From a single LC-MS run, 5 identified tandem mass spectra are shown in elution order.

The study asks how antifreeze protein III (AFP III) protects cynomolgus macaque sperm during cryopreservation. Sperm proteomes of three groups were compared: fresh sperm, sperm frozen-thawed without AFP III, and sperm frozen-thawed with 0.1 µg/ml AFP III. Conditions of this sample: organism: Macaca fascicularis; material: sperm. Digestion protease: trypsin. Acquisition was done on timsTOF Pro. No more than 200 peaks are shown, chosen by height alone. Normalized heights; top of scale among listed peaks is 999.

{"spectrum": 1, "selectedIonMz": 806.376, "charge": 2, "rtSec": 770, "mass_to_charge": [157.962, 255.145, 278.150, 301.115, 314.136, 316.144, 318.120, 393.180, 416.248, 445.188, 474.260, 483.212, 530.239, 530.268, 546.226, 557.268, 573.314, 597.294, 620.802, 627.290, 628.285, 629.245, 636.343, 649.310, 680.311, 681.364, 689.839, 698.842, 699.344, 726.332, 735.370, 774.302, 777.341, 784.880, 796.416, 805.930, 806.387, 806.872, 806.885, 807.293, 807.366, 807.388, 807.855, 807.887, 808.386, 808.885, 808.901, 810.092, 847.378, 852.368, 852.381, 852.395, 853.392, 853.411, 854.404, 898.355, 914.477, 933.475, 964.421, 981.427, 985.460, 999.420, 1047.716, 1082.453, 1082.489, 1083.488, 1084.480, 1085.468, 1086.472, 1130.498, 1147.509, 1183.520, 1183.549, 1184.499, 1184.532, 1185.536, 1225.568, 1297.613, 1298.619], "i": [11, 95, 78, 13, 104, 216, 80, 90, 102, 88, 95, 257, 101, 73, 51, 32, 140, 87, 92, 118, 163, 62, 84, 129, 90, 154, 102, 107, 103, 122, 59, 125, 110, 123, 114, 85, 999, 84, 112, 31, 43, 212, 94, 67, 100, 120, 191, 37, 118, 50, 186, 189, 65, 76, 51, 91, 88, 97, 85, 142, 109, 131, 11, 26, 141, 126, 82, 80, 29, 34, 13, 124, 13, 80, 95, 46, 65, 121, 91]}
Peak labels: 278.150 [y2 +MK], 393.180 [y3 +D], 530.239 [y4 +H], 627.290 [y5 +P], 852.395 [y7 +PQ], 981.427 [y8 +E], 1082.489 [y9 +T], 1183.549 [y10 +T], 316.144 [b3 +SEV], 964.421 [y8-NH3], 689.839 [y12-NH3++], 806.387 [p++], 806.885 [p++ M+1], 807.388 [p++ M+2], 807.887 [p++ M+3], 853.392 [y7 M+1], 1083.488 [y9 M+1]
Assignment: SEVLTTEPQPHDMK [confident]
Backbone bonds with an ion: 9 of 13; Measured neutral mass: 1610.737 Da

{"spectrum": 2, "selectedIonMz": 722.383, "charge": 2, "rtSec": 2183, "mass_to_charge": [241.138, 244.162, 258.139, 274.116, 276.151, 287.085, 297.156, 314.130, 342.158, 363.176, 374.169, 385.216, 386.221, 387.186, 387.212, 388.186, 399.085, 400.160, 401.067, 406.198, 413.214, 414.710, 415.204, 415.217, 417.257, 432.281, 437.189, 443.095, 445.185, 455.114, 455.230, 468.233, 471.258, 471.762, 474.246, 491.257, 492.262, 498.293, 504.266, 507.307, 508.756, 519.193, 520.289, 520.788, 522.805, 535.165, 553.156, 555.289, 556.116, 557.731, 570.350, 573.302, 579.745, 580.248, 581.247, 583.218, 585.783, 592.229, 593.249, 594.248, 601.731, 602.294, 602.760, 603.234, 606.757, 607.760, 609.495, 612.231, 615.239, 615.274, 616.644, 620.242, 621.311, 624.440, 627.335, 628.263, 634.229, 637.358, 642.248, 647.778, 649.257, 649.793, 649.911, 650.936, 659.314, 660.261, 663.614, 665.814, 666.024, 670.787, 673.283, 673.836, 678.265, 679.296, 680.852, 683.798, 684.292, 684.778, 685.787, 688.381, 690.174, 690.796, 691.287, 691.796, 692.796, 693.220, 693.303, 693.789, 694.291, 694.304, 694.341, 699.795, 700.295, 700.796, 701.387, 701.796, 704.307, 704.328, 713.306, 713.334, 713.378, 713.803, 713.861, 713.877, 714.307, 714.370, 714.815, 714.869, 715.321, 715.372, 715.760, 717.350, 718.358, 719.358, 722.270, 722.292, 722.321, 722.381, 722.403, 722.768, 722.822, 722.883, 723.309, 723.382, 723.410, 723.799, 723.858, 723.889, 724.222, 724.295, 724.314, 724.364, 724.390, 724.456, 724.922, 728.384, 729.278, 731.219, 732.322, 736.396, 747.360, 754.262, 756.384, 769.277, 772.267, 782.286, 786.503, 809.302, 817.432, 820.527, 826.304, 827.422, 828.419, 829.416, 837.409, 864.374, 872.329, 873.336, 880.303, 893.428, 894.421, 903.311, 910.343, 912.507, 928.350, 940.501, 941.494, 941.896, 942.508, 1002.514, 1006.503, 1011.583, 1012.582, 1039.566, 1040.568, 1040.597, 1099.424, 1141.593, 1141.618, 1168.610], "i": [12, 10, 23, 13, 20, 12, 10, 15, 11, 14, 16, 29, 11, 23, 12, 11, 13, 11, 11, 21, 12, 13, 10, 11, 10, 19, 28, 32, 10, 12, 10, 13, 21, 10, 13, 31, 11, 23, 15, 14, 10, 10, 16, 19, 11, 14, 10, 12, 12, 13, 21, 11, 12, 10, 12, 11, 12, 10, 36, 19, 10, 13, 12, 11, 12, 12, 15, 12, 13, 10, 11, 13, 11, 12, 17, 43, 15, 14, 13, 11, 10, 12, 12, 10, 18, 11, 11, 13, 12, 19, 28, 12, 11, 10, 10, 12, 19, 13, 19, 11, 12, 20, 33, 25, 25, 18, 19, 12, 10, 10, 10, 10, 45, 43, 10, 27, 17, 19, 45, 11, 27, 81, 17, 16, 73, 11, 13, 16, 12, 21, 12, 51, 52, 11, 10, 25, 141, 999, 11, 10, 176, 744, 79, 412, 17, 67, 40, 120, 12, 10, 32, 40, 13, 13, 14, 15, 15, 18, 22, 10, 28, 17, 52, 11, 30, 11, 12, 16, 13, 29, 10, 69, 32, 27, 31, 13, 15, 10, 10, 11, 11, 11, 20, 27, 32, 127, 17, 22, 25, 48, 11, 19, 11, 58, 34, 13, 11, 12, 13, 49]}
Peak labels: 276.151 [y2 +EK], 504.266 [y4 +VE], 688.381 [y6 +AL], 817.432 [y7 +E], 385.216 [b3 +RLD], 498.293 [b4 +I], 627.335 [b5 +E], 756.384 [b6 +E], 827.422 [b7 +A], 940.501 [b8 +L], 1039.566 [b9 +V], 520.289 [b9++], 1168.610 [b10 +E], 258.139 [y2-H2O], 387.186 [y3-H2O], 728.384 [a6], 912.507 [a8], 713.378 [p-H2O++], 713.861 [p-NH3++], 722.381 [p++], 386.221 [b3 M+1], 388.186 [y3-H2O M+1], 520.788 [b9++ M+1], 713.877 [p-H2O++ M+1], 828.419 [b7 M+1], 829.416 [b7 M+2], 1040.568 [b9 M+1]
Assignment: RLDIEEALVEEK [confident]
Backbone bonds with an ion: 8 of 11; Measured neutral mass: 1442.751 Da

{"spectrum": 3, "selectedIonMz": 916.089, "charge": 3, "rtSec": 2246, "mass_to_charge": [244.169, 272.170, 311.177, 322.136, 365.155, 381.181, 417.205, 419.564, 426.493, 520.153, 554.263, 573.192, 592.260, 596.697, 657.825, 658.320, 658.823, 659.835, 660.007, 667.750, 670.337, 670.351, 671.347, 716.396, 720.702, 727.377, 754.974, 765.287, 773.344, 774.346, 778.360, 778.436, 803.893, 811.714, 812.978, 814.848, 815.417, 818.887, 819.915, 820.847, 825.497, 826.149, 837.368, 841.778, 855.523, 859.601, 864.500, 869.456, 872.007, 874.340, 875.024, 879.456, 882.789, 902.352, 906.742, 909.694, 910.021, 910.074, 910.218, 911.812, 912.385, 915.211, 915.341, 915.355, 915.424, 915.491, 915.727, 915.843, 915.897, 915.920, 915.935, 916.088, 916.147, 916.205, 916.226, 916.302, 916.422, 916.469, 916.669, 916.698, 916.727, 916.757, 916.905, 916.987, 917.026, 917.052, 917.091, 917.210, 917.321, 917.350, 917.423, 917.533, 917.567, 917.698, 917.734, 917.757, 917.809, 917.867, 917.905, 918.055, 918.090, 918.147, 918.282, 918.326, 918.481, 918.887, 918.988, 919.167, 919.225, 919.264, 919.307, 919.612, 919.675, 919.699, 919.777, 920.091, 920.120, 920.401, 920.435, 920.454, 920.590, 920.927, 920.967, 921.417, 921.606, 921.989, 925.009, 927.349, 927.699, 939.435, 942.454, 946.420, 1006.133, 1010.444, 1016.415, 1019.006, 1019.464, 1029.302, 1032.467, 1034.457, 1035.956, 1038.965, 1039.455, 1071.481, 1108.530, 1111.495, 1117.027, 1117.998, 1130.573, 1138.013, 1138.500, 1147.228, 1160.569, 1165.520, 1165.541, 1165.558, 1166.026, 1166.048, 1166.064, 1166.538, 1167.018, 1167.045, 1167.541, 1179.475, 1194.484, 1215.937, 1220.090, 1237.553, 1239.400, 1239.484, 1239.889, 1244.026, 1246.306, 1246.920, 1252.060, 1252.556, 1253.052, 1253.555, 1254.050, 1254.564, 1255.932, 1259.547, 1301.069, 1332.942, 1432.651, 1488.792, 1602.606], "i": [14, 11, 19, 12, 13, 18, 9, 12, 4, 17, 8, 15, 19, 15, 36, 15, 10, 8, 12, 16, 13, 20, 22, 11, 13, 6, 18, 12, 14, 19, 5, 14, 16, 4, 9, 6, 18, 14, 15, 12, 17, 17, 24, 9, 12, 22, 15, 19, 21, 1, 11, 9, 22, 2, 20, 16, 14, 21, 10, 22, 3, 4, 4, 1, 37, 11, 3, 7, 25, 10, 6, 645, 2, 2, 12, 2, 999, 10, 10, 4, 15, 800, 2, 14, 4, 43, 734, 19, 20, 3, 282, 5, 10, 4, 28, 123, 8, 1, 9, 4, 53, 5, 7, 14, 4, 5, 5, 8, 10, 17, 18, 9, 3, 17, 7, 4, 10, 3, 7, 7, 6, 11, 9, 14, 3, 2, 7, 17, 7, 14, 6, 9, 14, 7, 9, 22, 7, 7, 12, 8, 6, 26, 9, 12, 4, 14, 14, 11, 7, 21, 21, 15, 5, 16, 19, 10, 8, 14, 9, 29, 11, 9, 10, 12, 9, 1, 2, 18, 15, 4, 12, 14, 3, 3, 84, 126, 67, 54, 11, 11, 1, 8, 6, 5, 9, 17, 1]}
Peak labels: 244.169 [y2 +PK], 716.396 [y6], 879.456 [y7 +Y], 1160.569 [y10 +SGH], 657.825 [y12++ +PG], 1010.444 [y19++], 1038.965 [y20++ +G], 1117.027 [y22++ +GV], 1165.541 [y23++ +P], 417.205 [b5], 670.351 [b8 +PGV], 727.377 [b9 +G], 939.435 [b11 +PD], 1111.495 [b13 +GD], 1432.651 [b16 +FSS], 837.368 [b19++ +PGS], 1138.013 [b24++], 1252.060 [b26++ +LD], 554.263 [b7-NH3], 910.074 [p-H2O+++], 916.088 [p+++], 322.136 [int FSS], 1166.048 [y23++ M+1], 1252.556 [b26++ M+1], 1253.052 [b26++ M+2], 1253.555 [b26++ M+3]
Assignment: GSSGKPGVGPDGDFSSPGSGHYMLLDPK [probable]
Backbone bonds with an ion: 13 of 27; Measured neutral mass: 2745.245 Da

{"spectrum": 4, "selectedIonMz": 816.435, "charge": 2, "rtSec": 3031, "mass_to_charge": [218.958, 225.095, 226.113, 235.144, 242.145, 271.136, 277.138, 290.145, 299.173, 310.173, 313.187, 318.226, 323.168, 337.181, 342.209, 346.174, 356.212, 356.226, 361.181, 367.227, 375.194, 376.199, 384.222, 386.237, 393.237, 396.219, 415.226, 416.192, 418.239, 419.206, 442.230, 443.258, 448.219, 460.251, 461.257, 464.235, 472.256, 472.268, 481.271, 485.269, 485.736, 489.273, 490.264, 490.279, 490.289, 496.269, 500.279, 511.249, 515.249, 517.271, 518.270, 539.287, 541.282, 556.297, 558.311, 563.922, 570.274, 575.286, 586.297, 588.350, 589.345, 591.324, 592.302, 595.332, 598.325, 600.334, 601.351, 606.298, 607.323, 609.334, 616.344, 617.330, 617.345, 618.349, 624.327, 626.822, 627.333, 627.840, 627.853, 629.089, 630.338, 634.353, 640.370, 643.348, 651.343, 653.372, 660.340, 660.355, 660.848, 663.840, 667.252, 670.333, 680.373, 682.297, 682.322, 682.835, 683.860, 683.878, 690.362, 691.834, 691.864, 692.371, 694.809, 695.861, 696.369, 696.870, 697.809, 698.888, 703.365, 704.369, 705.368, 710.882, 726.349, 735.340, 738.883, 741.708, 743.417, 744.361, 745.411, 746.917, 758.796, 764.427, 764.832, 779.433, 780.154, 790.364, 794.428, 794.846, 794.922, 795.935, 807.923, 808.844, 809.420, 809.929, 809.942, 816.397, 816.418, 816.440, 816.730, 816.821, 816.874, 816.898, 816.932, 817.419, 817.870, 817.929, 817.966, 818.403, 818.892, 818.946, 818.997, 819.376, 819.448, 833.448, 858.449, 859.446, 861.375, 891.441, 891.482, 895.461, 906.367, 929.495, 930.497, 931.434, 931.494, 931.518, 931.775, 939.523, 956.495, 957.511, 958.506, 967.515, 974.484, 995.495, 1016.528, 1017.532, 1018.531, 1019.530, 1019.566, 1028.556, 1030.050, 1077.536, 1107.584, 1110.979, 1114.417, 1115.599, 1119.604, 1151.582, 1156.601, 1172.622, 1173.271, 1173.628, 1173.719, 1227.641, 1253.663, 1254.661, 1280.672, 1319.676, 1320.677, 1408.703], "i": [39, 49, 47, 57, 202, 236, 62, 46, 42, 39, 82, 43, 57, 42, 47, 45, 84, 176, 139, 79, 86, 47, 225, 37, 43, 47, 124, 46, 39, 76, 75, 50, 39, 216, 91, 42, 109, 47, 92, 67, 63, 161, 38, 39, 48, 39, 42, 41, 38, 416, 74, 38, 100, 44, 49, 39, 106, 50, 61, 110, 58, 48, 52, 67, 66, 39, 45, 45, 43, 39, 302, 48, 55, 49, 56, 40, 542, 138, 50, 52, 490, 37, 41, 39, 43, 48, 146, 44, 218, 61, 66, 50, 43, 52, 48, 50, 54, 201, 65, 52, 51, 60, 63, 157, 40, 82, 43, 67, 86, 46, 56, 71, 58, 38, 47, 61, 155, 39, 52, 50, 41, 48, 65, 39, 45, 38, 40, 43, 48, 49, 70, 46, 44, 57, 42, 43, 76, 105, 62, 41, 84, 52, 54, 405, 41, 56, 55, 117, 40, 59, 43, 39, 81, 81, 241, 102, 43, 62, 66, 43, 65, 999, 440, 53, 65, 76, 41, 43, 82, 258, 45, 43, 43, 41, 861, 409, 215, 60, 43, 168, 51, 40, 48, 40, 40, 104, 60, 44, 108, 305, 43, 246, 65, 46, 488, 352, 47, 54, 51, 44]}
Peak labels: 375.194 [y3 +EAR], 601.351 [y5 +LL], 745.411 [y7 +SG], 929.495 [y9 +PS], 1016.528 [y10 +S], 1115.599 [y11 +V], 558.311 [y11++], 1172.622 [y12 +G], 1319.676 [y13 +F], 660.340 [y13++], 695.861 [y14++ +A], 242.145 [b3 +AAV], 313.187 [b4 +A], 460.251 [b5 +F], 517.271 [b6 +G], 616.344 [b7 +V], 703.365 [b8 +S], 974.484 [b11 +PSS], 640.370 [y6-H2O], 651.343 [y13-H2O++], 598.325 [b7-H2O], 489.273 [a6], 807.923 [p-NH3++], 356.212 [int LLE], 376.199 [y3 M+1], 461.257 [b5 M+1], 490.279 [a6 M+1], 518.270 [b6 M+1], 617.345 [b7 M+1], 696.369 [y14++ M+1], 704.369 [b8 M+1], 930.497 [y9 M+1], 931.494 [y9 M+2], 1017.532 [y10 M+1], 1018.531 [y10 M+2], 1019.530 [y10 M+3], 1173.628 [y12 M+1], 1320.677 [y13 M+1]
Assignment: AAVAFGVSPSSGLLEAR [confident]
Backbone bonds with an ion: 10 of 16; Measured neutral mass: 1630.855 Da

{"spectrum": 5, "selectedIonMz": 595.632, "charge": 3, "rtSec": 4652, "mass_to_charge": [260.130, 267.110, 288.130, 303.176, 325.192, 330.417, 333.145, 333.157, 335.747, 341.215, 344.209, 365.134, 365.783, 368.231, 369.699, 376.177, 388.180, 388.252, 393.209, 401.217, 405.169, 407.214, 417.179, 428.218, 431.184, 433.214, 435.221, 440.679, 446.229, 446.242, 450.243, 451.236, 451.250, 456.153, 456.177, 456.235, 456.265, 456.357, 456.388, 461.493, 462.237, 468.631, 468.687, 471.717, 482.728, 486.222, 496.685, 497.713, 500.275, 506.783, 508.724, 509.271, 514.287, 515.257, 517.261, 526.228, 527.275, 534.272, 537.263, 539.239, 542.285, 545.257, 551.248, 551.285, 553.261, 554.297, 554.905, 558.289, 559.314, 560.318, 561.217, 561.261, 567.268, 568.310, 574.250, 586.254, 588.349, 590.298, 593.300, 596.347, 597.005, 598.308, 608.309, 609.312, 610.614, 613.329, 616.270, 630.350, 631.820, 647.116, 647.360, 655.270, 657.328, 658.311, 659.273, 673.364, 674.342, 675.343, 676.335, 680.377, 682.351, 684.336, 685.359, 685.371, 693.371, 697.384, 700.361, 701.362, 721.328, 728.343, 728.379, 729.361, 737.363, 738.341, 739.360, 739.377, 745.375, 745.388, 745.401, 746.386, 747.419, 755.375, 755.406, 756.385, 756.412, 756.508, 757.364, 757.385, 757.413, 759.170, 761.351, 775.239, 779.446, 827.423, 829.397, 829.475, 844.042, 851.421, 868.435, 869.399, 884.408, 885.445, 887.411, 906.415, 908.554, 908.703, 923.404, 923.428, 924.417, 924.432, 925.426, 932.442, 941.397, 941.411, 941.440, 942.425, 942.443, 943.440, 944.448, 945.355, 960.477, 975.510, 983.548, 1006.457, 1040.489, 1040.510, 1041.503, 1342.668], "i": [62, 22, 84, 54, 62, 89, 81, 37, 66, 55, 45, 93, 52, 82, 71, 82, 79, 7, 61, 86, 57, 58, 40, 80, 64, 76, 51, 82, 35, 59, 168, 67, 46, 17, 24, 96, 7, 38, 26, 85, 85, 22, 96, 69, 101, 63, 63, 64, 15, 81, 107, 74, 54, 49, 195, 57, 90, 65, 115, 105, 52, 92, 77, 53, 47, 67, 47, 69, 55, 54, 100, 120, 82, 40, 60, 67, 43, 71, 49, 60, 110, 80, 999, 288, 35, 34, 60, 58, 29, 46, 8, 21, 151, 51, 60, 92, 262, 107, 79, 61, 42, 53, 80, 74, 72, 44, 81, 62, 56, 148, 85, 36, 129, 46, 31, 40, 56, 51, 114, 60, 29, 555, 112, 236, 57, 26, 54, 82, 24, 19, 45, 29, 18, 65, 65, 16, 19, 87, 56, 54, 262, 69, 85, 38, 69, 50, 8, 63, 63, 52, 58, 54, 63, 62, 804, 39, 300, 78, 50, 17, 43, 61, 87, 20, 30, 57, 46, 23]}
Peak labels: 303.176 [y2 +QR], 450.243 [y3 +F], 551.285 [y4 +T], 608.309 [y5 +G], 755.375 [y6 +F], 884.408 [y7 +E], 941.440 [y8 +G], 1040.510 [y9 +V], 333.157 [b3 +FAN], 446.242 [b4 +L], 559.314 [b5 +L], 674.342 [b6 +D], 745.375 [b7 +A], 433.214 [y3-NH3], 534.272 [y4-NH3], 590.298 [y5-H2O], 737.363 [y6-H2O], 738.341 [y6-NH3], 923.428 [y8-H2O], 924.417 [y8-NH3], 428.218 [b4-H2O], 542.285 [b5-NH3], 657.328 [b6-NH3], 728.343 [b7-NH3], 827.423 [b8-NH3], 341.215 [int NLL], 451.250 [y3 M+1], 609.312 [y5 M+1], 675.343 [b6 M+1], 756.385 [y6 M+1], 924.432 [y8-H2O M+1], 925.426 [y8-NH3 M+1], 942.443 [y8 M+1], 943.440 [y8 M+2], 944.448 [y8 M+3]
Assignment: FANLLDAVGEFGTFQR [confident]
Backbone bonds with an ion: 12 of 15; Measured neutral mass: 1783.874 Da